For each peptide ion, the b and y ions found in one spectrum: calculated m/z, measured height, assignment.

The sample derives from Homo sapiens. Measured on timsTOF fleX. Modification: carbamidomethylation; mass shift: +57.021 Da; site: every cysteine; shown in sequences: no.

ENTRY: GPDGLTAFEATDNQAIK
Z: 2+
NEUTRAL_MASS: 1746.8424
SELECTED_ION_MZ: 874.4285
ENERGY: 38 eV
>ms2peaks
(270.108;22) b3
(327.130;54) b4
(440.214;39) b5
(459.293;100) y4
(541.262;50) b6
(573.336;10) y5
(612.299;50) b7
(688.362;97) y6
(759.367;48) b8
(789.410;45) y7
(860.447;33) y8
(888.410;54) b9
(959.447;38) b10
(989.490;25) y9
(1060.495;27) b11
(1136.558;58) y10
(1175.521;18) b12
(1207.595;53) y11
(1289.564;45) b13
(1308.643;33) y12
(1421.727;23) y13

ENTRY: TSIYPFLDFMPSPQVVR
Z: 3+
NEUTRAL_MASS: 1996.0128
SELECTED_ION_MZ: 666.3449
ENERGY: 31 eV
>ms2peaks
(373.256;28) y3
(391.730;80) y7++
(465.234;13) b4
(501.314;26) y4
(598.367;49) y5
(685.399;12) y6
(709.356;5) b6
(718.374;34) y12++
(766.900;37) y13++
(782.452;100) y7
(822.440;22) b7
(848.432;7) y14++
(913.492;59) y8
(937.467;32) b8
(1060.561;29) y9
(1084.535;24) b9
(1175.588;14) y10
(1215.575;34) b10

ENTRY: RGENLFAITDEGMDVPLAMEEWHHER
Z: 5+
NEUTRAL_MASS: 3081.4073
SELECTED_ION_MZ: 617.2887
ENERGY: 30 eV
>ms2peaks
(343.172;75) b3
(359.188;42) b6++
(382.683;52) y5++
(394.706;50) b7++
(441.220;56) y3
(451.248;47) b8++
(457.215;48) b4
(501.772;67) b9++
(511.726;54) y7++
(559.285;45) b10++
(570.299;40) b5
(577.246;52) y8++
(578.279;41) y4
(612.764;57) y9++
(623.807;40) b11++
(669.306;84) y10++
(717.368;39) b6
(717.833;100) y11++
(717.838;48) b13++
(764.359;34) y5
(767.367;43) y12++
(788.405;58) b7
(824.880;20) y13++
(890.401;34) y14++
(893.401;36) y6
(901.489;48) b8
(918.911;35) y15++
(983.433;78) y16++
(1002.537;18) b9
(1022.444;11) y7
(1040.946;35) y17++
(1091.470;31) y18++
(1117.564;5) b10
(1153.484;28) y8
(1224.521;24) y9
(1303.628;11) b12
(1337.606;22) y10
(1434.668;14) b13

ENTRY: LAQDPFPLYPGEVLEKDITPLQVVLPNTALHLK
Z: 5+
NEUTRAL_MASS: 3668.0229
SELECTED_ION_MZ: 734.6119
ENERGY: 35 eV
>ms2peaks
(313.187;62) b3
(397.256;31) y3
(428.214;28) b4
(447.264;40) y8++
(503.806;8) y9++
(510.340;39) y4
(525.267;32) b5
(581.377;45) y5
(602.874;57) y11++
(666.904;89) y12++
(672.335;100) b6
(682.425;42) y6
(769.388;30) b7
(771.972;60) y14++
(796.468;38) y7
(822.496;46) y15++
(882.472;98) b8
(893.520;67) y8
(899.475;41) b16++
(936.551;60) y17++
(956.988;36) b17++
(1000.599;33) y18++
(1006.604;37) y9
(1045.535;15) b9
(1064.054;29) b19++
(1105.673;16) y10
(1204.741;21) y11
(1312.755;32) y24++
(1332.800;17) y12

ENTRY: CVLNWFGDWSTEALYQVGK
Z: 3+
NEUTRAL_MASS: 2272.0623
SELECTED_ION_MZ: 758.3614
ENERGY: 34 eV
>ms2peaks
(303.203;59) y3
(373.190;54) b3
(431.261;100) y4
(487.233;82) b4
(594.325;88) y5
(641.327;91) y11++
(673.313;81) b5
(698.841;66) y12++
(707.409;81) y6
(778.446;43) y7
(800.886;70) y14++
(820.381;93) b6
(877.403;54) b7
(907.488;80) y8
(992.429;79) b8
(1008.536;69) y9
(1095.568;82) y10
(1178.509;36) b9
(1265.541;56) b10
(1396.674;28) y12

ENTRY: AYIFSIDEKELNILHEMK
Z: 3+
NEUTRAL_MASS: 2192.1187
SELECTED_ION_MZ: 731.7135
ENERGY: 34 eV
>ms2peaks
(235.108;100) b2
(348.192;23) b3
(544.255;55) y4
(582.292;59) b5
(627.847;53) y10++
(655.337;65) b11++
(657.339;28) y5
(712.359;34) b12++
(749.882;45) y12++
(806.424;18) y13++
(825.443;72) b14++
(849.940;61) y14++
(884.466;50) y7
(893.972;46) b15++
(923.474;61) y15++
(958.494;72) b16++
(980.016;93) y16++
(1196.583;18) b10

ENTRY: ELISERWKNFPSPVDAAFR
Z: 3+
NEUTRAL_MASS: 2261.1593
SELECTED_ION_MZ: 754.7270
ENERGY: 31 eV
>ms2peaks
(388.208;75) y7++
(553.785;72) y10++
(578.809;100) b9++
(610.807;29) y11++
(652.343;58) b10++
(674.854;76) y12++
(700.870;70) b11++
(744.386;83) b12++
(775.410;64) y7
(842.446;42) b14++
(845.944;58) y14++
(862.442;58) y8
(914.473;40) b7
(953.982;60) y16++
(959.495;59) y9
(1044.531;62) b18++
(1220.606;19) y11

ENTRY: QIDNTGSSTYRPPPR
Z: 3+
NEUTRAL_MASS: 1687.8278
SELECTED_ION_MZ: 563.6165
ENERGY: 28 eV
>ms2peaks
(471.220;67) b4
(559.291;86) y10++
(666.836;72) y12++
(724.350;91) y13++
(780.892;100) y14++

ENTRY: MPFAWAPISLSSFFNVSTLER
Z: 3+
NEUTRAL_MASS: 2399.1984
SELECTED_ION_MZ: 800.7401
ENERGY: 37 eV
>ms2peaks
(304.162;100) y2
(376.169;50) b3
(417.246;27) y3
(447.206;36) b4
(483.256;43) y8++
(518.293;46) y4
(556.790;34) y9++
(600.306;58) y10++
(605.325;96) y5
(633.285;42) b5
(700.364;32) y12++
(704.323;66) b6
(704.394;26) y6
(800.422;21) y14++
(801.375;37) b7
(818.437;45) y7
(848.949;38) y15++
(914.459;6) b8
(965.505;44) y8
(1001.491;22) b9
(1112.573;43) y9
(1114.575;17) b10
(1199.605;10) y10
(1201.607;53) b11
(1286.638;6) y11
(1288.639;17) b12
(1435.708;5) b13
(1582.776;12) b14

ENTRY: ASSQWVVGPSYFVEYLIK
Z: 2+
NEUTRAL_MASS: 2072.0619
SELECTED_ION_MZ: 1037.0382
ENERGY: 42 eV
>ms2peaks
(260.197;67) y2
(374.167;100) b4
(560.246;70) b5
(659.315;58) b6
(665.387;37) y5
(758.383;61) b7
(764.455;16) y6
(815.405;71) b8
(911.524;34) y7
(1074.587;24) y8
(1162.553;35) b11
(1258.672;32) y10
(1315.693;34) y11
(1414.762;44) y12
(1513.830;19) y13

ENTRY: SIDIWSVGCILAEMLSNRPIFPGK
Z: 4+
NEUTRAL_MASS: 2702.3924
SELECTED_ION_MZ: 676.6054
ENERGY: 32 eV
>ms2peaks
(301.187;32) y3
(316.150;41) b3
(429.234;29) b4
(448.255;45) y4
(564.830;41) y10++
(615.314;51) b5
(630.350;46) y11++
(658.392;26) y6
(694.871;100) y12++
(702.346;5) b6
(730.390;48) y13++
(786.932;61) y14++
(801.414;34) b7
(843.474;22) y15++
(952.000;42) y17++
(1015.568;43) y9
(1018.466;52) b9
(1045.050;48) y19++

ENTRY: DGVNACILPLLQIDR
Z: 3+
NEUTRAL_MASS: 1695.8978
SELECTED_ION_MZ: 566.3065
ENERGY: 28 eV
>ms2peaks
(403.230;34) y3
(427.758;58) y7++
(457.204;40) b5
(484.300;35) y8++
(531.289;57) y4
(617.235;47) b6
(620.858;24) y10++
(644.373;40) y5
(730.319;24) b7
(757.457;100) y6
(843.403;19) b8
(854.509;96) y7
(940.456;25) b9
(967.594;24) y8
(1053.540;35) b10
(1080.678;22) y9

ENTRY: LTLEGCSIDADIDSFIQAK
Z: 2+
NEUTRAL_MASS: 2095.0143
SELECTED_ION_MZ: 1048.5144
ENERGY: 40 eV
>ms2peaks
(215.139;68) b2
(346.208;53) y3
(457.266;11) b4
(459.293;100) y4
(606.361;77) y5
(674.318;74) b6
(693.393;49) y6
(808.420;58) y7
(921.504;38) y8
(989.461;41) b9
(1107.568;29) y10
(1175.525;9) b11
(1222.595;94) y11
(1288.609;26) b12
(1335.679;33) y12
(1422.711;68) y13
(1639.763;9) y15